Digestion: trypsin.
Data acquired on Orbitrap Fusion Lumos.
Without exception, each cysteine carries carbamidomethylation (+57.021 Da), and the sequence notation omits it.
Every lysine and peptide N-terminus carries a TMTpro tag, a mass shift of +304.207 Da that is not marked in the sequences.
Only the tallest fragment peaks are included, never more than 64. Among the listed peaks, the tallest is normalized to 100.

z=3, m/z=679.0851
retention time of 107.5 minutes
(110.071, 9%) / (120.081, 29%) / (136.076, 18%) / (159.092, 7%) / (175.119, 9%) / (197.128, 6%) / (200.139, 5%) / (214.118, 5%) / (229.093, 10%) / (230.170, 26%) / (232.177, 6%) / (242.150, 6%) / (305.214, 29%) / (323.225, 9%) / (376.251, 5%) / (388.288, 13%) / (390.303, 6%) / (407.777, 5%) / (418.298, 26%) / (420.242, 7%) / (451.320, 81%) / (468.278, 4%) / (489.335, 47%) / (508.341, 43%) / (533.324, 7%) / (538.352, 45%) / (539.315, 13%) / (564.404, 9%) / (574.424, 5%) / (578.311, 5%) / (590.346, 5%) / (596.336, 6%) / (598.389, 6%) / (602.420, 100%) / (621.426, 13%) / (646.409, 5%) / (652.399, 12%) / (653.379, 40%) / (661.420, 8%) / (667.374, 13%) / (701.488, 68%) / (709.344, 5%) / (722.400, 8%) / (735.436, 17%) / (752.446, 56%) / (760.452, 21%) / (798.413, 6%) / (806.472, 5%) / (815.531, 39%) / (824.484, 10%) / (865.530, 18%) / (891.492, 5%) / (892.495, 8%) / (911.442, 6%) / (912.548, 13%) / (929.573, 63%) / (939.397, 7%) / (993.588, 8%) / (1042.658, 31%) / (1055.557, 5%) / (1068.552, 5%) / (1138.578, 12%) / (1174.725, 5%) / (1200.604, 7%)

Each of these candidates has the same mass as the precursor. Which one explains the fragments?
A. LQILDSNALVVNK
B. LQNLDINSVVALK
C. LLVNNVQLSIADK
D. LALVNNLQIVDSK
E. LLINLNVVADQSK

D = LALVNNLQIVDSK.

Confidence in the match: very strong
Ion assignments: 214.118: internal VN | 229.093: internal NN | 242.150: internal LQ | 305.214: whole tag | 390.303: a1 | 418.298: b1 | 451.320: y1 | 489.335: b2 | 538.352: y2 | 574.424: a3 | 602.420: b3 | 653.379: y3 | 701.488: b4 | 752.446: y4 | 815.531: b5 | 865.530: y5 | 912.548: b6-NH3 | 929.573: b6 | 993.588: y6 | 1042.658: b7